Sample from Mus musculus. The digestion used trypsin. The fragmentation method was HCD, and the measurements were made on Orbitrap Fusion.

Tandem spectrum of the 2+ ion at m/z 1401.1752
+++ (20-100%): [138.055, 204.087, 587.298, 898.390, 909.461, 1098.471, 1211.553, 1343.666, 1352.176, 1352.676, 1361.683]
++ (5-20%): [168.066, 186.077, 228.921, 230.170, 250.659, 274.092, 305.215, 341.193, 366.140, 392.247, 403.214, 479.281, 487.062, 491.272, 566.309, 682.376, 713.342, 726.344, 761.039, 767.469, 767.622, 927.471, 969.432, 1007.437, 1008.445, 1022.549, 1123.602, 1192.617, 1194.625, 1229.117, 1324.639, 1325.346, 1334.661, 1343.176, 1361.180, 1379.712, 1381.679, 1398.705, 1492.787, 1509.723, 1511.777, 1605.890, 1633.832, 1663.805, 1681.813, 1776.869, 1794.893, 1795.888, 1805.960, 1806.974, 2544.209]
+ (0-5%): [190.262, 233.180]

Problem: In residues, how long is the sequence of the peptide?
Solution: Residue count: 24.

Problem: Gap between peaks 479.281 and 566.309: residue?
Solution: The distance between the peaks is 87.028, which fits the residue mass of serine (S), 87.032.

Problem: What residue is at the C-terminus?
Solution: Residue: methionine (M).

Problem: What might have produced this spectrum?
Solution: (tmtpro)-SSSC(cam)GDAELLGQATLPVGS(ph)PSRPM (99%)

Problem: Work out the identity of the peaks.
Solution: y3+ (403.214); y5+ (587.298); y9+ (1007.437); b1+ (392.247); b2+ (479.281); b3+ (566.309); b4+ (726.344); b6+ (898.390); b7+ (969.432); b8+ (1098.471); b9+ (1211.553); b10+ (1324.639); b11+ (1381.679); b12+ (1509.723); b14+ (1681.813); b15+ (1794.893); y7-H3PO4+ (713.342); y9-H3PO4+ (909.461); y10-H3PO4+ (1022.549); y11-H3PO4+ (1123.602); y12-H3PO4+ (1194.625); y14-H3PO4+ (1379.712); y15-H3PO4+ (1492.787); y16-H3PO4+ (1605.890); y18-H3PO4+ (1805.960); b14-H2O+ (1663.805); b15-H2O+ (1776.869); b22-H3PO4++ (1229.117); precursor-H3PO4++ (1352.176); PSR internal (341.193); intact tag (305.215); y9+ isotope (1008.445); precursor-H3PO4++ isotope (1352.676); b15+ isotope (1795.888); y18-H3PO4+ isotope (1806.974)

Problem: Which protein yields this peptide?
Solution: Phospholipid transfer protein C2CD2L (C2cd2l, Q80X80), residues 356 to 379.

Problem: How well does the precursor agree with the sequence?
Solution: Referenced to the computed m/z of 1401.1621, the error is +9.3 ppm.